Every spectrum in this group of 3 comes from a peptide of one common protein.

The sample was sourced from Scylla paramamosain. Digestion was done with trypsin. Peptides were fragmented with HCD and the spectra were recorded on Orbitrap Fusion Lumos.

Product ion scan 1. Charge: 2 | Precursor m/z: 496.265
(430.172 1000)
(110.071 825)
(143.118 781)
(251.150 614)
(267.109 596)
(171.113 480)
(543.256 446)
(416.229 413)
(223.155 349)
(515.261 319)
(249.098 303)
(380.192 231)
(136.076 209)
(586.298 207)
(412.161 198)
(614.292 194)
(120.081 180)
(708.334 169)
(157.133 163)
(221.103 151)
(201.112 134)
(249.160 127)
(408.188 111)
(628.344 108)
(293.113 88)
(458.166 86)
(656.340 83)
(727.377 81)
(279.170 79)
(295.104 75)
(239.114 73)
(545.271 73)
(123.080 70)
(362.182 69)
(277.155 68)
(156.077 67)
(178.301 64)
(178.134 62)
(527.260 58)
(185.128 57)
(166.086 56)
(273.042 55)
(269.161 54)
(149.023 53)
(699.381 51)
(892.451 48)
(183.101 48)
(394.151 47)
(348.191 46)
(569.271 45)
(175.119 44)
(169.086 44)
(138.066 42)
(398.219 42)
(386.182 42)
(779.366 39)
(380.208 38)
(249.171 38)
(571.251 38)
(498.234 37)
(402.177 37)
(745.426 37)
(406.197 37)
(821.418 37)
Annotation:
- y1 +F, 166.086
- y2 +L, 279.170
- y3 +H, 416.229
- y4 +E, 545.271
- y5 +Y, 708.334
- y6 +I, 821.418
- y7 +A, 892.451
- b2 +VA, 171.113
- y3-H2O, 398.219
- y4-H2O, 527.260
- a2, 143.118
- internal AIY, 348.191
- internal EHL-H2O, 362.182
- internal EHL, 380.192
- internal IYE, 406.197
- internal YEH-H2O, 412.161
- internal YEH, 430.172
- internal IYEH, 543.256
- immonium H, 110.071
- immonium F, 120.081
- immonium Y, 136.076
Likeliest peptide: VAIYEHLF
Match probability: 99%

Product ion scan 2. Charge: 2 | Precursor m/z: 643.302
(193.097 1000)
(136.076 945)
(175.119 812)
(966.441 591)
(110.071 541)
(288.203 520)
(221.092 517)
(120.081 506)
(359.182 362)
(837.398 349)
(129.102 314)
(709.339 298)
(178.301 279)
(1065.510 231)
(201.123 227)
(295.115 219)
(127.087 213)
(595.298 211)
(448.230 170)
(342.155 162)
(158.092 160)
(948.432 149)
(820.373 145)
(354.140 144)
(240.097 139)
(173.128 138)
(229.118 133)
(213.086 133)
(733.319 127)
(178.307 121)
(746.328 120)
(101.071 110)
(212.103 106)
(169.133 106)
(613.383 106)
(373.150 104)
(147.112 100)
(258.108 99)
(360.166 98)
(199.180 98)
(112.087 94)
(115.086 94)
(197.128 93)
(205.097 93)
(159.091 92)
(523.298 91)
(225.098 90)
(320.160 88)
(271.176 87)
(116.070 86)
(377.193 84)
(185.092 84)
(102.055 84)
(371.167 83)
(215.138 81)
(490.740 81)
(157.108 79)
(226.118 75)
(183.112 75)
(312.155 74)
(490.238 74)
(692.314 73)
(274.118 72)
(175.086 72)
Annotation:
- y1 +R, 175.119
- y2 +W[Oxidation], 377.193
- y3 +A, 448.230
- y4 +F, 595.298
- y5 +N, 709.339
- y6 +Q, 837.398
- y7 +E, 966.441
- y8 +V, 1065.510
- b2 +GY, 221.092
- b3 +V, 320.160
- y1-H2O, 157.108
- y1-NH3, 158.092
- y2-H2O, 359.182
- y2-NH3, 360.166
- y5-NH3, 692.314
- y7-H2O, 948.432
- a2, 193.097
- internal VE-CO, 201.123
- internal VE, 229.118
- internal EQ-H2O, 240.097
- internal EQ, 258.108
- internal AW[Oxidation], 274.118
- immonium Q, 101.071
- immonium E, 102.055
- immonium R-NH3, 112.087
- immonium F, 120.081
- immonium Y, 136.076
- immonium W, 159.091
Likeliest peptide: GYVEQNFAW[Oxidation]R
Match probability: 90%

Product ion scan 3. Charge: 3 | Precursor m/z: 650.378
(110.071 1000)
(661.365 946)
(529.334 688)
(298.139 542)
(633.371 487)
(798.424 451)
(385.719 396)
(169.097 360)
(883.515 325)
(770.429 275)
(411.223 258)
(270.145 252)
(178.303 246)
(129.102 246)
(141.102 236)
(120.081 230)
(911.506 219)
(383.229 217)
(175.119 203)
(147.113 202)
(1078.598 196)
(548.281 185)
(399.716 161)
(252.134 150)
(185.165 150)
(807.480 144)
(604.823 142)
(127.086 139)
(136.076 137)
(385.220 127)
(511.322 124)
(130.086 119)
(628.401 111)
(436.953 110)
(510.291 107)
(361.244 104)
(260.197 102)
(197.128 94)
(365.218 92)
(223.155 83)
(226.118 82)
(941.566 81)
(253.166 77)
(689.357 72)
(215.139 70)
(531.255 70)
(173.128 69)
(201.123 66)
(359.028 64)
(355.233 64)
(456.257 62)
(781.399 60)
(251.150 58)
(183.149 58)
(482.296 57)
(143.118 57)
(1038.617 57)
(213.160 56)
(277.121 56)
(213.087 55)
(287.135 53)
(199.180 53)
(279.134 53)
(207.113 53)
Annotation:
- y1 +K, 147.113
- y2 +L, 260.197
- y3 +T, 361.244
- y5 +PA, 529.334
- y6 +V, 628.401
- y9 +AEI, 941.566
- y10 +P, 1038.617
- b3 +LRD, 385.220
- b4 +Y, 548.281
- b5 +L, 661.365
- b6 +H, 798.424
- b6(2+), 399.716
- b7 +L, 911.506
- b7(2+), 456.257
- b10(2+) +PAE, 604.823
- y1-H2O, 129.102
- y1-NH3, 130.086
- y5-H2O, 511.322
- b2-NH3, 253.166
- b2-NH3(2+), 127.086
- b4-NH3, 531.255
- b6-NH3, 781.399
- a5, 633.371
- a6, 770.429
- a7, 883.515
- internal PA-CO, 141.102
- internal PA, 169.097
- internal IV-CO, 185.165
- internal VP, 197.128
- internal IV, 213.160
- internal TL, 215.139
- internal LH-CO, 223.155
- internal LH, 251.150
- internal PAT-H2O, 252.134
- internal PAT, 270.145
- internal PAE, 298.139
- internal PATL, 383.229
- internal LPAE, 411.223
- internal PAEIV, 510.291
- immonium H, 110.071
- immonium Y, 136.076
Likeliest peptide: LRDYLHLPAEIVPATLK
Match probability: 99%

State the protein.
Plectin/eS10 N-terminal domain-containing protein (O3P69_016606, A0AAW0SY20).

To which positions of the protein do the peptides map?
VAIYEHLF (9-16), GYVEQNFAWR (54-63), LRDYLHLPAEIVPATLK (77-93).

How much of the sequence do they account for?
35 out of 155 residues (23%).